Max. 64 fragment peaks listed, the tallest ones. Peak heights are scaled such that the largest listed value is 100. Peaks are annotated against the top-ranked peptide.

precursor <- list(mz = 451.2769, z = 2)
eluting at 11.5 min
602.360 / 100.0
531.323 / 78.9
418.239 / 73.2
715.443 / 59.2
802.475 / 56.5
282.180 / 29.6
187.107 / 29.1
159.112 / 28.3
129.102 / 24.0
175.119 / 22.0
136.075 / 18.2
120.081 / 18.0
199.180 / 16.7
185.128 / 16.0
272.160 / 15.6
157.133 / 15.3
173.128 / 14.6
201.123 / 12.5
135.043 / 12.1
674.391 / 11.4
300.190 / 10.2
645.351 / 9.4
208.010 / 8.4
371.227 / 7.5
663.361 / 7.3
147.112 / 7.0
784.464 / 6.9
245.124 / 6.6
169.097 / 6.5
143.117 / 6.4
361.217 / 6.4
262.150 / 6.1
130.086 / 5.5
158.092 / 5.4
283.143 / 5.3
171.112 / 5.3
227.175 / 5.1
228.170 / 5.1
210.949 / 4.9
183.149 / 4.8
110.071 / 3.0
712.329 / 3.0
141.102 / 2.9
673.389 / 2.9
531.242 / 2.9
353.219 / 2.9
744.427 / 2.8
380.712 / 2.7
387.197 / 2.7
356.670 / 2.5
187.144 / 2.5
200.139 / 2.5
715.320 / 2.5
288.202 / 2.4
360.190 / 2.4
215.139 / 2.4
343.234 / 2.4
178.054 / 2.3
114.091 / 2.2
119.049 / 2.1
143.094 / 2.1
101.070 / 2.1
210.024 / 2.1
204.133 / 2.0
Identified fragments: 175.119: y1 +R | 262.150: y2 +S | 361.217: y3 +V | 418.239: y4 +G | 531.323: y5 +L | 602.360: y6 +A | 715.443: y7 +L | 802.475: y8 +S | 187.107: b2 +VS | 300.190: b3 +L | 371.227: b4 +A | 158.092: y1-NH3 | 245.124: y2-NH3 | 784.464: y8-H2O | 169.097: b2-H2O | 282.180: b3-H2O | 353.219: b4-H2O | 159.112: a2 | 343.234: a4 | 143.117: internal LG-CO | 157.133: internal LA-CO | 171.112: internal LG | 173.128: internal SL-CO | 185.128: internal LA | 201.123: internal SL | 272.160: internal SLA
Candidates:
  VSLALGVSR [0.99]
Chemical formula: C39H72N12O12
Backbone bonds with an ion: 8 of 8
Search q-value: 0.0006
Source protein: Poly [ADP-ribose] polymerase (DDB_G0286613, Q54LJ4)
Residues: 2474-2482
Organism: Dictyostelium discoideum
Precursor neutral mass: 900.539 Da

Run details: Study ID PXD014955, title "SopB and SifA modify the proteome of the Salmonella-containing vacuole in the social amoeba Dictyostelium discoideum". The study's record names Dictyostelium discoideum and Salmonella enterica subsp. enterica serovar Typhimurium str. 14028S. The study asks how the Salmonella Typhimurium effectors SopB and SifA remodel the Salmonella-containing vacuole in the amoeba Dictyostelium discoideum. Fractions enriched in the vacuoles were isolated from amoebae infected with wild-type, sopB or sifA bacteria and analysed by gel-fractionated shotgun proteomics. Recorded for this sample: fraction: gel slice 1. Peptides were produced with trypsin as the protease. Fragmentation: HCD; instrument: Q Exactive.